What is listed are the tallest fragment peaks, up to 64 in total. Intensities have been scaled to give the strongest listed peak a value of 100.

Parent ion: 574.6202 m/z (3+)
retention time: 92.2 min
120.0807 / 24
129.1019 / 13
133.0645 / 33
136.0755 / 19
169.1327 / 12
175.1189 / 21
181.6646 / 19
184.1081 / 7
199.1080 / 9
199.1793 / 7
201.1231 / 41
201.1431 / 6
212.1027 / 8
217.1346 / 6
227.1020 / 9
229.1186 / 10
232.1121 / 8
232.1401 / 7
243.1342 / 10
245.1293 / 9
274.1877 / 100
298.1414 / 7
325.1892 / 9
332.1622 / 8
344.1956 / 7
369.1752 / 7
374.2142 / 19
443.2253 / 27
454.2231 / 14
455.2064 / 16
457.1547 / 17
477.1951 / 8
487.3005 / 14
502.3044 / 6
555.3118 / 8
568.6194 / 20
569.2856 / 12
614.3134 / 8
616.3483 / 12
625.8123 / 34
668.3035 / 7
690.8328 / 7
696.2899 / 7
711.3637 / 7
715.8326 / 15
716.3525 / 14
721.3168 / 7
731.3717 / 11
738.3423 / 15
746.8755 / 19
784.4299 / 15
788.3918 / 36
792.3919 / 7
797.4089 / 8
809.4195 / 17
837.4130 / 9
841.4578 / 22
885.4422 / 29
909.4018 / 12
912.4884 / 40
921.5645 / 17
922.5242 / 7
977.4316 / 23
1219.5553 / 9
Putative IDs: no confident match

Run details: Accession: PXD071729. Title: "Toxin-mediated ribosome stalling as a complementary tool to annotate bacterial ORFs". Species of origin: Mycobacterium tuberculosis H37Rv. The digest was prepared with trypsin. Data were collected on Orbitrap Eclipse.